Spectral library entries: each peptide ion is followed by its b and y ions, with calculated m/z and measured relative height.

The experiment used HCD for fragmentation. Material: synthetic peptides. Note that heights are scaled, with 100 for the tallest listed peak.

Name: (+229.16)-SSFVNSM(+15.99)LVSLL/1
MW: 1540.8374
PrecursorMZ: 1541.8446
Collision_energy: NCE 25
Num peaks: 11
317.20 11 b1
404.23 11 b2
551.30 31 b3
650.37 76 b4
764.41 53 b5
851.45 44 b6
998.48 41 b7
1111.57 57 b8
1210.63 100 b9
1297.67 34 b10
1410.75 20 b11

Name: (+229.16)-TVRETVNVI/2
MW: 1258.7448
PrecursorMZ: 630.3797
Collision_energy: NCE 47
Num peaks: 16
132.10 32 y1
231.17 29 y2
331.22 76 b1
358.22 29 b4²⁺
408.74 60 b5²⁺
430.29 84 b2
444.28 97 y4
458.28 28 b6²⁺
515.30 100 b7²⁺
564.83 4 b8²⁺
586.39 9 b3
816.48 22 b5
830.47 9 y7
915.55 10 b6
929.54 9 y8
1029.59 29 b7

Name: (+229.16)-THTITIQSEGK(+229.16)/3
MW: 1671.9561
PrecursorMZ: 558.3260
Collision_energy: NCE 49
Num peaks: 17
188.64 1 y1²⁺
217.15 3 y2²⁺
234.64 67 b2²⁺
285.17 100 b3²⁺
331.22 55 b1
341.71 6 b4²⁺
376.28 28 y1
392.23 6 b5²⁺
433.30 85 y2
468.28 100 b2
562.34 21 y3
569.32 58 b3
649.37 37 y4
682.41 12 b4
777.43 7 y5
783.46 7 b5
890.51 2 y6

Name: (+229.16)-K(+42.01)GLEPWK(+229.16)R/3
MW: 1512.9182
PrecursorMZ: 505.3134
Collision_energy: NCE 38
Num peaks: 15
175.12 21 y1
200.64 2 b1²⁺
229.15 2 b2²⁺
266.69 2 y2²⁺
350.22 1 b4²⁺
400.28 8 b1
408.26 100 y4²⁺
457.30 14 b2
472.78 1 y5²⁺
557.83 6 y7²⁺
570.38 13 b3
670.41 6 b7²⁺
699.42 21 b4
815.51 2 y4
1114.66 1 y7

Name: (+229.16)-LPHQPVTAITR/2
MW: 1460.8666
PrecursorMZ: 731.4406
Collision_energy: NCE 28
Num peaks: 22
175.12 8 y1
276.17 1 y2
343.25 100 b1
440.31 3 b2
451.28 2 b6²⁺
460.29 2 y4
501.80 2 b7²⁺
511.79 5 y9²⁺
537.32 5 b8²⁺
560.32 27 y10²⁺
561.34 2 y5
577.37 6 b3
593.86 3 b9²⁺
644.38 2 b10²⁺
705.42 14 b4
757.46 32 y7
885.52 10 y8
901.55 1 b6
1022.57 3 y9
1119.63 77 y10
1186.71 1 b9
1287.76 2 b10

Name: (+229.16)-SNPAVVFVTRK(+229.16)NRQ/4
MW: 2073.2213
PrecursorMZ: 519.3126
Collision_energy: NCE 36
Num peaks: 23
147.08 4 y1
317.20 3 b1
377.57 1 y7³⁺
426.59 2 y8³⁺
431.25 100 b2
459.62 9 y9³⁺
492.64 6 y10³⁺
516.32 4 y6²⁺
528.30 1 b3
548.67 9 y12³⁺
565.85 6 y7²⁺
586.68 3 y13³⁺
591.36 3 b12³⁺
599.34 34 b4
639.39 30 y8²⁺
643.39 2 b13³⁺
688.92 34 y9²⁺
698.40 15 b5
738.45 33 y10²⁺
773.97 4 y11²⁺
774.48 4 y4
797.47 3 b6
822.50 6 y12²⁺